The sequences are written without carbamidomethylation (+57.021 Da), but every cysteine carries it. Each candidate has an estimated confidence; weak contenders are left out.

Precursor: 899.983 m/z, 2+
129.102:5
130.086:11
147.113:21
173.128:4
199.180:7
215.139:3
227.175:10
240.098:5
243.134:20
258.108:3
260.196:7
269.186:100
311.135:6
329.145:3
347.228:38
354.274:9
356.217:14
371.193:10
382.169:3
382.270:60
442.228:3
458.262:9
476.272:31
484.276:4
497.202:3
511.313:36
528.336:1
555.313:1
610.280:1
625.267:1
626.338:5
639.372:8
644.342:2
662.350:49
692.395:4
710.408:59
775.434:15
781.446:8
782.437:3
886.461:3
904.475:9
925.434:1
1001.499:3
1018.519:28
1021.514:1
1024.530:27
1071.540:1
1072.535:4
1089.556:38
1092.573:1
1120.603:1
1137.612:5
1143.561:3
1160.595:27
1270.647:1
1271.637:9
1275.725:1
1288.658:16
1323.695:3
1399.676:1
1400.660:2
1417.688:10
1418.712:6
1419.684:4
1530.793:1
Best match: (ac)-LLLEQAANEIWESIK, confident
Formula: C82H131N19O26
Calculated monoisotopic mass: 1797.9513 Da
Intensity explained: 95%
Bonds covered: 13 of 14
Stretches of unproven order: L1-L2
Peak assignments: 269.186 (b(2)), 382.270 (b(3)), 710.408 (b(6)), 662.350 (y(5)), 347.228 (y(3)), 1089.556 (y(9)), 511.313 (b(4)), 476.272 (y(4)), 1018.519 (y(8)), 1024.530 (b(9)), 1160.595 (y(10)), 147.113 (y(1)), 243.134 (internal LE), 1288.658 (y(11)), 775.434 (y(6)), 356.217 (internal LLE), 130.086 (y(1)-NH3), 227.175 (internal LL), 1417.688 (y(12)), 371.193 (internal LEQ), 354.274 (a(3)), 904.475 (y(7)), 458.262 (y(4)-H2O), 1271.637 (y(11)-NH3), 781.446 (b(7)), 639.372 (b(5)), 260.196 (y(2)), 199.180 (internal LL-CO), 311.135 (internal EQA-H2O), 129.102 (y(1)-H2O), 240.098 (internal EQ-H2O), 1137.612 (b(10)), 484.276 (internal LLEQ), 1072.535 (y(9)-NH3), 692.395 (b(6)-H2O), 215.139 (internal LE-CO), 1001.499 (y(8)-NH3), 886.461 (y(7)-H2O), 442.228 (internal LEQA), 1323.695 (b(11)), 1143.561 (y(10)-NH3), 258.108 (internal EQ), 329.145 (internal EQA), 1400.660 (y(12)-NH3), 644.342 (y(5)-H2O), 1071.540 (y(9)-H2O), 1270.647 (y(11)-H2O), 1399.676 (y(12)-H2O)

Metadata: Source species: Homo sapiens. Protein digestion was performed with trypsin. Fragmentation was carried out by HCD.